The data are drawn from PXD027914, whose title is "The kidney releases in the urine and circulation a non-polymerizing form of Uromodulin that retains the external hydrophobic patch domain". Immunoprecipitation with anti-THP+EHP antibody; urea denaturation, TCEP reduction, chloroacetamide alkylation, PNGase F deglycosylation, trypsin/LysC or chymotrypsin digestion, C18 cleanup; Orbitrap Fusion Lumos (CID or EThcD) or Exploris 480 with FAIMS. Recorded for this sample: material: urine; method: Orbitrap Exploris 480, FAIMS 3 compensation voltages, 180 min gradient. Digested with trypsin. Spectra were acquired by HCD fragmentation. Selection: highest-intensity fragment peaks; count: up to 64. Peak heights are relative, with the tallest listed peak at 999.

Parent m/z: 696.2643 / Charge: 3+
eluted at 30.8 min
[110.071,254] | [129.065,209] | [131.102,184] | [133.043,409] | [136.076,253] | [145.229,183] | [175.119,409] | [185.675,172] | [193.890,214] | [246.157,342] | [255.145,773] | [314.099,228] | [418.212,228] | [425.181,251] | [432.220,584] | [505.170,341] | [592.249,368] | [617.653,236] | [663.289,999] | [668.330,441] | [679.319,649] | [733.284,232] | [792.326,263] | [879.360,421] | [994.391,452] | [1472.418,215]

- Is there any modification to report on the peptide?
  Modified: yes (carbamidomethylation on C2, carbamidomethylation on C8 and carbamidomethylation on C14).

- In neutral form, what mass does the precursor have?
  Mass (neutral) 2085.771 Da, computed as (m/z − 1.00728) × 3.

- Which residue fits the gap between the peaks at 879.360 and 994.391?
  Gap: 115.031 | Match: aspartate (D) | Residue mass: 115.027

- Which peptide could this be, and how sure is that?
  TC[Carbamidomethyl]QDIDEC[Carbamidomethyl]ADSEAC[Carbamidomethyl]GEAR
Confidence: 0.99

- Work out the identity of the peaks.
  - 175.119: y1
- 246.157: y2
- 432.220: y4
- 592.249: y5
- 663.289: y6
- 792.326: y7
- 879.360: y8
- 994.391: y9
- 505.170: b4
- 733.284: b6
- 133.043: C(cam) immonium

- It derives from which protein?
  Growth arrest-specific protein 6 (GAS6, Q14393), residues 194 to 211.

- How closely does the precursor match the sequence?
  The mass error is +1.8 ppm, as the calculated m/z is 696.2631.